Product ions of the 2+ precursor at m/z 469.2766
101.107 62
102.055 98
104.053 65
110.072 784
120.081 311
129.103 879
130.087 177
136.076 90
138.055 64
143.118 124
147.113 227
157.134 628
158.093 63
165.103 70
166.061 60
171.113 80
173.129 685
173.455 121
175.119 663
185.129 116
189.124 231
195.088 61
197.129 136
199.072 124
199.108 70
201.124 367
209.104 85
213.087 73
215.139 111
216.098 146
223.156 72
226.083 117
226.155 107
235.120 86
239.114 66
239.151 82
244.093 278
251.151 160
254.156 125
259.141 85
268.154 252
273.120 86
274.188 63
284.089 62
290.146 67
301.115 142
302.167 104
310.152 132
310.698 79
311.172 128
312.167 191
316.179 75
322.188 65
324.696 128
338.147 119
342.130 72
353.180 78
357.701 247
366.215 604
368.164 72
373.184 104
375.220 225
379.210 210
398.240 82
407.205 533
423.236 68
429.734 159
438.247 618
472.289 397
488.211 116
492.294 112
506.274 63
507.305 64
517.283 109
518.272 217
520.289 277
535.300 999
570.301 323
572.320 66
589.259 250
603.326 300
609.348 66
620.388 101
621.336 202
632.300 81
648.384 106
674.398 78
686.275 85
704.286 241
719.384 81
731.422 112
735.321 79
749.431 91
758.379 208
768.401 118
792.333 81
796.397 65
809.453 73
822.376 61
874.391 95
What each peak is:
ion	m/z
y2	189.124
y8	809.453
b2	226.155
b4	398.240
b5	535.300
b5^2	268.154
b6	648.384
b6^2	324.696
b7	749.431
b7^2	375.220
y2-H2O	171.113
b5-NH3	518.272
b6-NH3^2	316.179
b7-H2O	731.422
b7-H2O^2	366.215
a1	101.107
a5	507.305
a6	620.388
internal TAH	310.152
internal AHI	322.188
internal PTAH	407.205
internal TAHI	423.236
internal PTAHI	520.289
internal PTAHIT	621.336
immonium H	110.072
Sequence: KPTAHITVA, secure, 98%
Modified residues: none
Monoisotopic mass: 936.5393 Da
Backbone bonds with an ion: 6 of 8
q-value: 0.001
Source protein: Large ribosomal subunit protein uL22 (rplV, Q8RIG0)
Location: 98-106
Observed mass: 936.539 Da

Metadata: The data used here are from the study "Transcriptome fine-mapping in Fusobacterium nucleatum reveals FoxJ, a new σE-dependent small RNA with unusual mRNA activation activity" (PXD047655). Source species: Fusobacterium nucleatum subsp. nucleatum ATCC 23726. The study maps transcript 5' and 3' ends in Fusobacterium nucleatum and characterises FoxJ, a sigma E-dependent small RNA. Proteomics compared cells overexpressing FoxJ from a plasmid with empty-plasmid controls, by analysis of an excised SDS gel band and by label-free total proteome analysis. Conditions of this sample: strain: ATCC 23726; material: cells; genome: NZ_CP028109.1. Protease for the digest: trypsin. The instrument was Orbitrap Fusion, and the fragmentation method was HCD.